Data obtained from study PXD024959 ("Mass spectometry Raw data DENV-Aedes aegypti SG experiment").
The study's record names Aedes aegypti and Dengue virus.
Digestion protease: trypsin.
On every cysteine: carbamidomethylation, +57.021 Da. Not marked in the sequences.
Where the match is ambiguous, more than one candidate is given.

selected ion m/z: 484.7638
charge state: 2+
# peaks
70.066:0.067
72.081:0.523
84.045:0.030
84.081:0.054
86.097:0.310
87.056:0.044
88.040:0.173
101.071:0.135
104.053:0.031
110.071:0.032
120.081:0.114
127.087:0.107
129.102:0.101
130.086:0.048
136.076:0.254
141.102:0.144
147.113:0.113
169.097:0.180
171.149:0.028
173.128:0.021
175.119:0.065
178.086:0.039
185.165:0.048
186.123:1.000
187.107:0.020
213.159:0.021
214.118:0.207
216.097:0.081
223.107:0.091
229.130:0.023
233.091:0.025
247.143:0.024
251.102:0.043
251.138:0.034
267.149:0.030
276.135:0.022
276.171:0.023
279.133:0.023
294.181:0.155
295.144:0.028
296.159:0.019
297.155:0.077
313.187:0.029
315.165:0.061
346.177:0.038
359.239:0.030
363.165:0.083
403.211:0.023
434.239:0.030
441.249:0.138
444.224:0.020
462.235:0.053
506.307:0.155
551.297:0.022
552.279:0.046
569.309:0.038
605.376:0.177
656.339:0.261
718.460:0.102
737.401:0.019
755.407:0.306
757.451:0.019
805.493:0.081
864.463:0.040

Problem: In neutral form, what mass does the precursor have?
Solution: 967.513 Da; that is (m/z − 1.00728) times 2.

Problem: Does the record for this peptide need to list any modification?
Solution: No, there is none to report.

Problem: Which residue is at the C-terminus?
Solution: It is lysine (K).

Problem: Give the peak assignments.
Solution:
  186.123 a2
  72.081 V immonium
  755.407 y6
  656.339 y5
  214.118 b2
  169.097 VS-18 internal
  294.181 y2
  441.249 y3
  101.071 Q immonium
  120.081 F immonium
  147.113 y1
  129.102 y1-18
  363.165 SQF internal
  216.097 SQ internal
  297.155 VSQ-18 internal
  315.165 VSQ internal
  84.081 K-17 immonium
  462.235 VSQF internal
  130.086 y1-17
  552.279 y4-17
  87.056 a1
  569.309 y4
  267.149 FF-28 internal
  84.045 Q-17 immonium
  313.187 b3
  295.144 FF internal
  276.171 y2-18
  551.297 y4-18
  276.135 QF internal
  187.107 VS internal
  737.401 y6-18
  296.159 b3-17

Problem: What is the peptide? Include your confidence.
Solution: NVVSQFFK [0.99]

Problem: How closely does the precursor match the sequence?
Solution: theoretical_mz=484.7636; error=+0.3 ppm.

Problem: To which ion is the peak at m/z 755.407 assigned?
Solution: m/z 755.407, ion y6, the last 6 residues (VSQFFK), charge 1+.

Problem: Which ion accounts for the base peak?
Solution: Assignment for m/z 186.123: a2, i.e. the first 2 residues (NV), charge 1+, minus CO.

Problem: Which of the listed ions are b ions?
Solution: b2 and b3.